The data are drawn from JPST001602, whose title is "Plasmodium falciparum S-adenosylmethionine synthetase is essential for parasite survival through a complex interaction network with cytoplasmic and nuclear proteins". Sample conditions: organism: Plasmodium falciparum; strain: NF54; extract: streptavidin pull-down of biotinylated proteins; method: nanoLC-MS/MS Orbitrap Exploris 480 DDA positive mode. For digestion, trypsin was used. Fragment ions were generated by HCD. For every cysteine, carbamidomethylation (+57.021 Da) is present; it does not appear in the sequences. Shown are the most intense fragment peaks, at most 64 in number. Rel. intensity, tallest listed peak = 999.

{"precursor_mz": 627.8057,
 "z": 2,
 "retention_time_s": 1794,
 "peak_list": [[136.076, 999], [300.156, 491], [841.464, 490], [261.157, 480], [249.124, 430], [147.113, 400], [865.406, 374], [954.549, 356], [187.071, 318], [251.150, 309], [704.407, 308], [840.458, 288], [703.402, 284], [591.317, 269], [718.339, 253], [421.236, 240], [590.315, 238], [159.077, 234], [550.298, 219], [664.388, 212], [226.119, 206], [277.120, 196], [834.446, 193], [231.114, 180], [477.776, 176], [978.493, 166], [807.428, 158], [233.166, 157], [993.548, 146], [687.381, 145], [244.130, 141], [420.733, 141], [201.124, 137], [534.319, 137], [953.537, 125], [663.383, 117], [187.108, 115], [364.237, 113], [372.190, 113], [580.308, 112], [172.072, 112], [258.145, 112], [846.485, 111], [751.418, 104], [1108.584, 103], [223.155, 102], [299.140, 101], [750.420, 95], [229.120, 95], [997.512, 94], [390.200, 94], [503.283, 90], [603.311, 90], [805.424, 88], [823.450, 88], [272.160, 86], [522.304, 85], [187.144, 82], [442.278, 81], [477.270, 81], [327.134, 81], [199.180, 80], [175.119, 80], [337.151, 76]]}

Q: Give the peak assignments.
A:
147.113 → y(1)
603.311 → y(5)
718.339 → y(6)
865.406 → y(7)
978.493 → y(8)
277.120 → b(2)
390.200 → b(3)
372.190 → b(3)-H2O
249.124 → a(2)

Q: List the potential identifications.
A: EFLFDNNEVK
Certainty: 0.98

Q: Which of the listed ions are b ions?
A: b2 and b3.

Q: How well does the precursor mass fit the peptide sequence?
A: Compared with the calculated m/z (627.8037), the error amounts to +3.2 ppm.

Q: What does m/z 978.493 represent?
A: It is y(8) at m/z 978.493: the last 8 residues (LFDNNEVK), charge 1+.

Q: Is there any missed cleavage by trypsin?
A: None were missed.